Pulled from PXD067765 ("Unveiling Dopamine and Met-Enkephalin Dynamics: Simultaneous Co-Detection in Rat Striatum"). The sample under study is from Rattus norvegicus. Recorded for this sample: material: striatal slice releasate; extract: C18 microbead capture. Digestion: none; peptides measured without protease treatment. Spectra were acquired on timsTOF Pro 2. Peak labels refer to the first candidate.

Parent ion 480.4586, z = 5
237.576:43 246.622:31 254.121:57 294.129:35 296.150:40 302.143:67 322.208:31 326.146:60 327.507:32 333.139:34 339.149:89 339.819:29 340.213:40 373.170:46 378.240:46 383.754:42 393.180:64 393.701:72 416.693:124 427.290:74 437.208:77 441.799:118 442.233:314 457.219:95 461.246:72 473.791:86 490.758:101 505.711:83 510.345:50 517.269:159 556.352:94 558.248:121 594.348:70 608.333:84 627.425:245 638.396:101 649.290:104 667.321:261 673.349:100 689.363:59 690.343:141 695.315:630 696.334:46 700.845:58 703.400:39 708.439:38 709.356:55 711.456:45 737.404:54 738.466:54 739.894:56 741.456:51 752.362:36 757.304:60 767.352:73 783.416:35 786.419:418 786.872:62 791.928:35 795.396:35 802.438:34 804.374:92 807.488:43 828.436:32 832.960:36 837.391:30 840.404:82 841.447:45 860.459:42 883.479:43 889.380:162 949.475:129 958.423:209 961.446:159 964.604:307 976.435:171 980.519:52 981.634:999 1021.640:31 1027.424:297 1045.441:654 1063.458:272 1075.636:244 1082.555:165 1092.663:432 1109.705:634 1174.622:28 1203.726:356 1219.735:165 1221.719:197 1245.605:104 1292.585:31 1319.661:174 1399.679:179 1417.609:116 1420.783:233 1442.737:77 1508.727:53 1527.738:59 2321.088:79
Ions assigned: 981.634 -> y8; 1045.441 -> b10-H2O; 1109.705 -> y9; 695.315 -> b6; 1092.663 -> y9-NH3; 964.604 -> y8-NH3; 1063.458 -> b10; 667.321 -> a6; 627.425 -> y5; 958.423 -> b9-H2O; 1221.719 -> y10-NH3; 976.435 -> b9; 1082.555 -> y19-H2O 2+; 889.380 -> b8; 416.693 -> b7 2+; 558.248 -> b5; 441.799 -> y7 2+; 1417.609 -> b13; 339.149 -> b6-H2O 2+; 326.146 -> b9 3+; 373.170 -> b3; 383.754 -> y6-NH3 2+; 703.400 -> y12-NH3 2+
Top candidate: SERANHHGSSPEQVVRPKVRK (prob. 0.99)
PTMs: none
Molecular formula: C100H168N38O31
Theoretical neutral mass: 2397.2738 Da
Taxon: Rattus norvegicus
Neutral mass: 2397.257 Da
Order not fixed by the main ion series: S1-R3, A4-N5, P11-E12, V15-R16, P17-K21